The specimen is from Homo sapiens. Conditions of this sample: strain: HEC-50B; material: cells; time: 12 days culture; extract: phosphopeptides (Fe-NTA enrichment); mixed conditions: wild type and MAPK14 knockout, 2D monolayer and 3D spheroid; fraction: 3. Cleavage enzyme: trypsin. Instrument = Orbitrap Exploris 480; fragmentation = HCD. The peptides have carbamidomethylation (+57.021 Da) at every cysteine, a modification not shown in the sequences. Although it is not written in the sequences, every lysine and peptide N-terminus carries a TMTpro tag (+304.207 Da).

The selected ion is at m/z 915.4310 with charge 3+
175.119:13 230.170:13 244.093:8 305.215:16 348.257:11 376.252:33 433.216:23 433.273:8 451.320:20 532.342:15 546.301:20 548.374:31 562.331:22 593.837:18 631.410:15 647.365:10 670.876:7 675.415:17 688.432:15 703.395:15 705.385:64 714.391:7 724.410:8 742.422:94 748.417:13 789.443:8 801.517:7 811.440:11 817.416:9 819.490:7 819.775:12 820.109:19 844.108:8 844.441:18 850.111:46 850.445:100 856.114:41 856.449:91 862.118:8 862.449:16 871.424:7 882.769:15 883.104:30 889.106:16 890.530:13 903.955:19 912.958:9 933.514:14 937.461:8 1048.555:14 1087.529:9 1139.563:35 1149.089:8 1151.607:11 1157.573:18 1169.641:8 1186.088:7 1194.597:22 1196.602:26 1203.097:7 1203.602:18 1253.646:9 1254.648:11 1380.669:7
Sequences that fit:
- AWLGGGSPRPGS(+79.97)PACS(+79.97)PVLGSGGR	99%
PTMs: phosphorylation on S12 and phosphorylation on S16; Calculated monoisotopic mass: 2743.2627 Da; Mass error: +3.1 ppm; Intensity explained: 36%; Cleavages seen: 10 of 23; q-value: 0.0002; Protein: Diacylglycerol kinase theta (DGKQ, P52824); Organism: Homo sapiens
Peak annotations:
* 175.12 = y1+
* 305.22 = intact tag
* 348.26 = a1+
* 376.25 = b1+
* 433.22 = y5+
* 546.30 = y6+
* 562.33 = b2+
* 593.84 = b9++
* 670.88 = b11++
* 675.42 = b3+
* 705.39 = b12-H3PO4++
* 724.41 = y8-H2O+
* 742.42 = y8+
* 811.44 = y9-H3PO4+
* 882.77 = parent-H3PO4+++
* 883.10 = parent-H3PO4+++ M+1
* 933.51 = b7+
* 1139.56 = y12-H3PO4+
* 1169.64 = b9-NH3+